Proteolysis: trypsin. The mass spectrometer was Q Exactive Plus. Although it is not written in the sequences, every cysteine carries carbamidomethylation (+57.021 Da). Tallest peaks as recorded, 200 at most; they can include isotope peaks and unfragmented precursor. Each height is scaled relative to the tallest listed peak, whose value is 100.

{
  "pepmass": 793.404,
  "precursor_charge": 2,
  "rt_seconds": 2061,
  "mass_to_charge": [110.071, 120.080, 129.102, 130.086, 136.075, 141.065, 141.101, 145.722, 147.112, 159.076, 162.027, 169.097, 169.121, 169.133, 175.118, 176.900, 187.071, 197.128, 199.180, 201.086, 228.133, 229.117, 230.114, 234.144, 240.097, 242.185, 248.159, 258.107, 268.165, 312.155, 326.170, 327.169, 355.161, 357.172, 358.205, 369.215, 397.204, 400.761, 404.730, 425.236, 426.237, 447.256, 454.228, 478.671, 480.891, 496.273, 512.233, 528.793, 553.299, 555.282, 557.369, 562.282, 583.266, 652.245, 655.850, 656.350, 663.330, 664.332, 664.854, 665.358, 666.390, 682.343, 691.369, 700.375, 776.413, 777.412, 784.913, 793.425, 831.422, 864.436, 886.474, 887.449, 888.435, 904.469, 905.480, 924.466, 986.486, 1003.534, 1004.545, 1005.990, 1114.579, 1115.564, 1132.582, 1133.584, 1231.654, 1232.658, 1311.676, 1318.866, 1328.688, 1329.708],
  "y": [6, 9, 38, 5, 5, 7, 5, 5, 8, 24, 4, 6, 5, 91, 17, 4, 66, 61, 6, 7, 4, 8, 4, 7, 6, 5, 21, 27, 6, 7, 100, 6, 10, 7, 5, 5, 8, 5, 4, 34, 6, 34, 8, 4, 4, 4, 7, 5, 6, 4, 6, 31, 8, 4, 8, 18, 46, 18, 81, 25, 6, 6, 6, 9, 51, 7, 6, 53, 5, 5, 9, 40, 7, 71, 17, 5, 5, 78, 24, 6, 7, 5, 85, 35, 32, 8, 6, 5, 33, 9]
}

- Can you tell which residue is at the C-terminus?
  That is lysine (K).

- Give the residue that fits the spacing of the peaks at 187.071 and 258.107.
  The interval measures 71.036 and matches alanine (A), residue mass 71.037.

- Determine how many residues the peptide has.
  The peptide has 15 residues.

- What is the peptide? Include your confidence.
  1. GEAPVEVQLTDAQTK (99%)

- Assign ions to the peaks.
  - 147.112: y1
- 248.159: y2
- 447.256: y4
- 562.282: y5
- 663.330: y6
- 776.413: y7
- 904.469: y8
- 1003.534: y9
- 1132.582: y10
- 1231.654: y11
- 1328.688: y12
- 664.854: y12++
- 700.375: y13++
- 187.071: b2
- 258.107: b3
- 355.161: b4
- 454.228: b5
- 583.266: b6
- 682.343: b7
- 129.102: y1-H2O
- 130.086: y1-NH3
- 358.205: y3-H2O
- 887.449: y8-NH3
- 1114.579: y10-H2O
- 1115.564: y10-NH3
- 1311.676: y12-NH3
- 655.850: y12-H2O++
- 656.350: y12-NH3++
- 691.369: y13-H2O++
- 240.097: b3-H2O
- 159.076: a2
- 230.114: a3
- 426.237: a5
- 141.101: int. AP-CO
- 169.097: int. AP
- 169.133: int. PV-CO
- 197.128: int. PV
- 201.086: int. EA
- 228.133: int. VQ
- 229.117: int. VE
- 268.165: int. APV
- 326.170: int. PVE
- 397.204: int. EAPV
- 425.236: int. PVEV
- 553.299: int. PVEVQ
- 664.332: y6 isotope
- 665.358: y12++ isotope
- 777.412: y7 isotope
- 905.480: y8 isotope
- 1004.545: y9 isotope
- 1133.584: y10 isotope
- 1232.658: y11 isotope